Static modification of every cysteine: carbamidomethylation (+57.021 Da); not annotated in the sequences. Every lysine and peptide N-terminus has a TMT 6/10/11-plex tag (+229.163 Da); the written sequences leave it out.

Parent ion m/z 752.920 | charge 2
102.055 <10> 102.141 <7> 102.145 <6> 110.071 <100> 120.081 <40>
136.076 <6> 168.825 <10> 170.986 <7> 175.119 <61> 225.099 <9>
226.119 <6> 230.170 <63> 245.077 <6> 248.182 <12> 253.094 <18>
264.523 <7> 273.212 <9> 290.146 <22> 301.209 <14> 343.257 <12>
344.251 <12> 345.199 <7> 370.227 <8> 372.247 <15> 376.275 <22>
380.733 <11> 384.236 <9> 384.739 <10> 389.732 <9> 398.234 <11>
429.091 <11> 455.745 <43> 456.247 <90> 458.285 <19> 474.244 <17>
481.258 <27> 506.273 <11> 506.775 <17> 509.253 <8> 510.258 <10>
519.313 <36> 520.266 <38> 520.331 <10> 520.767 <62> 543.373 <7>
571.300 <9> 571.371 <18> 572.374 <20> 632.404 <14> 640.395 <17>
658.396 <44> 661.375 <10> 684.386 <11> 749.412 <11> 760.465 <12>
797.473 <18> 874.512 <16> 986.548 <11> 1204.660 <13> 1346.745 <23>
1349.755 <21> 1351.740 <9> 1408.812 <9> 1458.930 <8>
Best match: AAFLQNLVEDR (confidence 0.99)
Modified residues: only the fixed ones
Elemental formula: C64[13C]4H110N17[15N]O20
Calculated mass: 1503.8248 Da
Share of listed intensity explained: 35%
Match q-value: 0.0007
From protein: SEC24 homolog A, COPII coat complex component (Sec24a, D3ZZA8)
Protein positions: 1059-1069
Stretches of unproven order: L7-E9
Fragment annotation:
m/z 102.055: imm E
m/z 120.081: imm F
m/z 175.119: y1
m/z 230.170: whole tag
m/z 273.212: a1
m/z 290.146: y2
m/z 301.209: b1
m/z 344.251: a2
m/z 372.247: b2
m/z 456.247: internal NLVE
m/z 519.313: b3
m/z 632.404: b4
m/z 760.465: b5
m/z 874.512: b6
m/z 986.548: y8
m/z 1204.660: y10

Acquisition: Organism of origin: Rattus norvegicus. Conditions of this sample: strain: INS-1E; material: cell lysate; medium: Krebs-Ringer bicarbonate HEPES buffer; multiplexed conditions: high glucose 16.7 mM and low glucose 2.5 mM at 5, 30 and 60 min. The sample was digested using trypsin. Mass spectrometer: LTQ Orbitrap Elite.